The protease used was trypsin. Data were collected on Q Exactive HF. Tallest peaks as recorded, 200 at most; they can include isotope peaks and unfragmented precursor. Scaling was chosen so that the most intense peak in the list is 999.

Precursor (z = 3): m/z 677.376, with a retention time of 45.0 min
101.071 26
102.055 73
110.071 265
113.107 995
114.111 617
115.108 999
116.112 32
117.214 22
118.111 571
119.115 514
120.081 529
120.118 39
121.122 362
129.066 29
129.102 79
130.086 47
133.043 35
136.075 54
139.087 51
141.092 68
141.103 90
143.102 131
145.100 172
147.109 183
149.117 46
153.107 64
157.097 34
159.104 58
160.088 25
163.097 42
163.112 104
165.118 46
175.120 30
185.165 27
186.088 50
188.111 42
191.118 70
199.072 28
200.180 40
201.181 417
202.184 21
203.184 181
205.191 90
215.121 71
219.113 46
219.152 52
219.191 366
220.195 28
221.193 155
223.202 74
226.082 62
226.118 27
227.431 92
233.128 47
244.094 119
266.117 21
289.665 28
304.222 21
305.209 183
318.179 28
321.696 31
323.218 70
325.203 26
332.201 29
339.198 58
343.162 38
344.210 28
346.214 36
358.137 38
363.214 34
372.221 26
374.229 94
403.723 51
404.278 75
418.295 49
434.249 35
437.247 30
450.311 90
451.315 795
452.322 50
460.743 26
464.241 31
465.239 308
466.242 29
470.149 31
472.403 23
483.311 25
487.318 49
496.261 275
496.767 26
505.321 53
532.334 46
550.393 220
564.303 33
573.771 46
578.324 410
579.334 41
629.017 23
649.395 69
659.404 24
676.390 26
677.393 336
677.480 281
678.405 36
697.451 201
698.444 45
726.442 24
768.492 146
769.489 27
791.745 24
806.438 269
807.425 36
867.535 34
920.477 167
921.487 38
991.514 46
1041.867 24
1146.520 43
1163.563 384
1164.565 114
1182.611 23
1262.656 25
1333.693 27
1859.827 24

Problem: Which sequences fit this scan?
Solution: (+304.21)-C(+57.02)LVENAGDVAFVK(+304.21)
How sure: 0.99
Other possibilities: n/a

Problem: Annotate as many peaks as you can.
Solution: y1 = 451.315 | y2 = 550.393 | y3 = 697.451 | y4 = 768.492 | b1 = 465.239 | b2 = 578.324 | b4 = 806.438 | b5 = 920.477 | b6 = 991.514 | b8 = 1163.563 | b9 = 1262.656 | b10 = 1333.693 | b8-NH3 = 1146.520 | a1 = 437.247 | a3 = 649.395 | int(AGD) = 244.094 | int(VAF) = 318.179 | int(VEN) = 343.162 | int(NAGD) = 358.137 | imm(E) = 102.055 | imm(C(cam)) = 133.043 | cleaved tag = 305.209 | tag reporter = 113.107 | tag reporter = 114.111 | tag reporter = 115.108 | tag reporter = 116.112 | tag reporter = 118.111 | tag reporter = 119.115 | tag reporter = 120.118 | tag reporter = 121.122 | y1 13C = 452.322 | b1 13C = 466.242 | y4 13C = 769.489 | b5 13C = 921.487 | b8 13C = 1164.565